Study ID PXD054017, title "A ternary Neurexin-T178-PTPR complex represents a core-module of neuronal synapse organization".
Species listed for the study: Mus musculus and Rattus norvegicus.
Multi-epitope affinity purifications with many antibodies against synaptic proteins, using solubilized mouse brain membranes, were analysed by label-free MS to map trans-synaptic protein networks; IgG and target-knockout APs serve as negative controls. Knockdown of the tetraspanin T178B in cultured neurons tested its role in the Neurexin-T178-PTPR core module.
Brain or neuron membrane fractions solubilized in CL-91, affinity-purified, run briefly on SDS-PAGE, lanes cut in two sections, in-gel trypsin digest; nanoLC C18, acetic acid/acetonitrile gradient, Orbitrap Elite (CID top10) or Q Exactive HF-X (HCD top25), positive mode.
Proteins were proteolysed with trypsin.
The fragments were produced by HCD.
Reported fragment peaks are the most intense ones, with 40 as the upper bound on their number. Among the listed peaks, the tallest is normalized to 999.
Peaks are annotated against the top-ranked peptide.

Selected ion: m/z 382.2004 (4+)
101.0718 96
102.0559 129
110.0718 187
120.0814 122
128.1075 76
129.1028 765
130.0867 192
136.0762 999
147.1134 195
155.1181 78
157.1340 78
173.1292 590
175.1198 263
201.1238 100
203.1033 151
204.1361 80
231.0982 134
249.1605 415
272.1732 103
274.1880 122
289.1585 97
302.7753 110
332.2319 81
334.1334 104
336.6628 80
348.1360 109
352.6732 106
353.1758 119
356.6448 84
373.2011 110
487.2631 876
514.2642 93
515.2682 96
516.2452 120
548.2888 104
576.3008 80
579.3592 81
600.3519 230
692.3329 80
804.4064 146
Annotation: 147.1134 = y1 +K; 332.2319 = y3 +GK; 576.3008 = y5 +ED; 353.1758 = y6^2 +E; 804.4064 = y7 +V; 548.2888 = y9^2 +YK; 201.1238 = b2 +TV; 129.1028 = y1-H2O; 130.0867 = y1-NH3; 173.1292 = a2; 102.0559 = E immonium; 136.0762 = Y immonium
Call: TVTEYKVEEDGKK
ID confidence: confident, 99%
Modified residues: none; Precursor error: +3.5 ppm; Share of listed intensity explained: 45%; Backbone bonds with an ion: 7 of 12; From protein: Eukaryotic translation initiation factor 3 subunit G (Eif3g, Q5RK09); Neutral mass: 1524.772 Da